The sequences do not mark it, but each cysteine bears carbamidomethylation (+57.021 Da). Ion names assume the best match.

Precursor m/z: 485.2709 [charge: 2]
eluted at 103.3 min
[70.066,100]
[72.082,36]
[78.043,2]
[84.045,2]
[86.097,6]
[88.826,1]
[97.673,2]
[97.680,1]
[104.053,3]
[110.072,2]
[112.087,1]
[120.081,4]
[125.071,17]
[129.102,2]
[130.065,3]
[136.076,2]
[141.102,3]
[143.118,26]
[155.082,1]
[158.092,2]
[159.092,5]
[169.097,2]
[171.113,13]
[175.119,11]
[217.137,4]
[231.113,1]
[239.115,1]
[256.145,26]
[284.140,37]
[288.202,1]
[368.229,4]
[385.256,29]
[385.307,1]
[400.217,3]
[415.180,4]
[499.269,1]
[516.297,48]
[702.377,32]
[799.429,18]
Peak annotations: immonium P 70.066, immonium V 72.082, immonium L/I 86.097, immonium M 104.053, immonium R-NH3 112.087, internal AP-CO 141.102, a2 143.118, y1-NH3 158.092, immonium W 159.092, internal AP 169.097, b2 171.113, y1 175.119, internal PW-CO 256.145, internal PW 284.140, y2 288.202, y3-NH3 368.229, y3 385.256, y6²⁺ 400.217, internal PWM 415.180, y4-NH3 499.269, y4 516.297, y5 702.377, y6 799.429
Possible sequences:
  VAPWMPLR 99%
Modifications: none | Elemental formula: C46H72N12O9S | Monoisotopic mass: 968.5266 Da | Precursor error: +0.7 ppm | Share of listed intensity explained: 90% | Cleavages seen: 6 of 7 | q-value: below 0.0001 | Organism: Leishmania tarentolae | Order taken from the database: V1-A2

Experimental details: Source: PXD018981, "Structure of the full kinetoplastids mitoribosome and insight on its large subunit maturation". Species listed for the study: Leishmania tarentolae and Trypanosoma cruzi cruzi. Digestion: trypsin. The peptide ions were fragmented by HCD; the mass spectrometer was Q Exactive.